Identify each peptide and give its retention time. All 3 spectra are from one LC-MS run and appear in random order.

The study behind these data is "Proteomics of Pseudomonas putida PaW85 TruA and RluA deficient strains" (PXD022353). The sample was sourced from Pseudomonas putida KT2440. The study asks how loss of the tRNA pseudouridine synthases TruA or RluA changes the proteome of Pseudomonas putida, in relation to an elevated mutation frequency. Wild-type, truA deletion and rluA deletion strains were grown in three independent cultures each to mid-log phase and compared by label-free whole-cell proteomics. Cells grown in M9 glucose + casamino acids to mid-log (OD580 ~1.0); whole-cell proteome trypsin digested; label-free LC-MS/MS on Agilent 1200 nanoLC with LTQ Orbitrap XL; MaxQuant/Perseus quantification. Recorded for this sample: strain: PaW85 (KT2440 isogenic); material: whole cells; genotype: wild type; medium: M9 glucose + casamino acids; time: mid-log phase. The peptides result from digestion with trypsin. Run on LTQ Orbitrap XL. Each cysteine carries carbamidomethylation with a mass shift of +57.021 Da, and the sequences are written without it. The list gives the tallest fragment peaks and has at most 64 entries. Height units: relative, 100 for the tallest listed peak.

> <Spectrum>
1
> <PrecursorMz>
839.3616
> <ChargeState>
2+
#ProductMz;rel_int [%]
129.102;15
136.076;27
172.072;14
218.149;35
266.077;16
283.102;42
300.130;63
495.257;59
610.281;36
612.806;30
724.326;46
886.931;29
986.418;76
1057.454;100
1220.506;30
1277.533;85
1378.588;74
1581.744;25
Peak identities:
218.149,y2
495.257,y5
610.281,y6
724.326,y7
986.418,y9
1057.454,y10
1220.506,y11
1277.533,y12
1378.588,y13
172.072,b2
300.130,b3
129.102,y1-H2O
283.102,b3-NH3
136.076,immonium Y
Proposed peptide: NGQTGYAFDNN[Deamidated]GGYAK
Estimated confidence: strong
Alternatives: none
Retention time: 92.7 min

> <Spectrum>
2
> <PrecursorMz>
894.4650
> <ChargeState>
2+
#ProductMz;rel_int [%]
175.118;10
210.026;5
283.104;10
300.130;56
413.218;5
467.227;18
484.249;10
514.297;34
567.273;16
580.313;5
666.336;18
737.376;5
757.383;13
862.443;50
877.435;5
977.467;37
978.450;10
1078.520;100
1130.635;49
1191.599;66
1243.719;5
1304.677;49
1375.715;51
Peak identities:
175.118,y1
514.297,y4
862.443,y7
977.467,y8
1078.520,y9
1191.599,y10
1304.677,y11
1375.715,y12
300.130,b3
413.218,b4
484.249,b5
283.104,b3-NH3
467.227,b5-NH3
580.313,b6-NH3
Proposed peptide: NGQLALLTN[Deamidated]GYQPLER
Estimated confidence: very strong
Alternatives: none
Retention time: 166.5 min

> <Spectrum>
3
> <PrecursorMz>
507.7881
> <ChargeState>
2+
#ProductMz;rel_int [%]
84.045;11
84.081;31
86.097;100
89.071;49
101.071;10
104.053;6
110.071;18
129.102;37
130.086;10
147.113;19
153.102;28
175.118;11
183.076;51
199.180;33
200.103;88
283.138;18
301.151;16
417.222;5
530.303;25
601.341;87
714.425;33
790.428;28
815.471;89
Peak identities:
175.118,y1
417.222,y3
530.303,y4
601.341,y5
714.425,y6
815.471,y7
200.103,b2
301.151,b3
183.076,b2-NH3
283.138,b3-H2O
84.045,immonium Q-NH3
86.097,immonium L/I
101.071,immonium Q
Proposed peptide: AQTIALQNR
Estimated confidence: very strong
Alternatives: none
Retention time: 57.6 min